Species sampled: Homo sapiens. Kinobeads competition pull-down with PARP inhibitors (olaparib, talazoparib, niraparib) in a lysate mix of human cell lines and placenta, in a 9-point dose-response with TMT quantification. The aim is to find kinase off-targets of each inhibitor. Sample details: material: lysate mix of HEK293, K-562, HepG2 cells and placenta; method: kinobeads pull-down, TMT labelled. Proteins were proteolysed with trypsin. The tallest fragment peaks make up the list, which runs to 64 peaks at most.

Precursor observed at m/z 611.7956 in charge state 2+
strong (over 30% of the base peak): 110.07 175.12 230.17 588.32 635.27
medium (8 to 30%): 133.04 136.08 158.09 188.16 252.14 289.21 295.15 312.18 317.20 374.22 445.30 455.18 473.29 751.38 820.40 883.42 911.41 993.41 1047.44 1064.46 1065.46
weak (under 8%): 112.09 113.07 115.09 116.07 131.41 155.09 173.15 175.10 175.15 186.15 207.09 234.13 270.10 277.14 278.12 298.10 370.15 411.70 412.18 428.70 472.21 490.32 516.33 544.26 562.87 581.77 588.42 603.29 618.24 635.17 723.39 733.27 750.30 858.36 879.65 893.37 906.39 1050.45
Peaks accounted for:
- 175.12: y(1)+ +R
- 312.18: y(2)+ +H
- 472.21: y(3)+ +C[+57.0215]
- 635.27: y(4)+ +Y
- 750.30: y(5)+ +D
- 906.39: y(7)+ +GV
- 317.20: b(1)+ +[+229.1629]-S
- 374.22: b(2)+ +G
- 473.29: b(3)+ +V
- 588.32: b(4)+ +D
- 751.38: b(5)+ +Y
- 911.41: b(6)+ +C[+57.0215]
- 158.09: y(1)-NH3+
- 295.15: y(2)-NH3+
- 455.18: y(3)-NH3+
- 618.24: y(4)-NH3+
- 733.27: y(5)-NH3+
- 289.21: a(1)+
- 445.30: a(3)+
- 723.39: a(5)+
- 883.42: a(6)+
- 603.29: precursor-NH3++
- 270.10: int(C[+57.0215]H-CO)
- 298.10: int(C[+57.0215]H)
- 110.07: imm H
- 112.09: imm R-NH3
- 133.04: imm C(cam)
- 136.08: imm Y
- 230.17: whole tag
Peptide call: [+229.1629]-SGVDYC[+57.0215]HR
Assignment confidence: 0.99
Elemental formula: C48[13C]4H80N15[15N]O16S; Precursor error: +0.2 ppm; Matched intensity: 79%; Cleavages seen: 7 of 7; Source protein: 5'-AMP-activated protein kinase catalytic subunit alpha-1 (PRKAA1, Q13131); Taxon: Homo sapiens; Precursor neutral mass: 1221.577 Da; Termini: one end was not made by the enzyme; Residues whose order the peaks leave open: none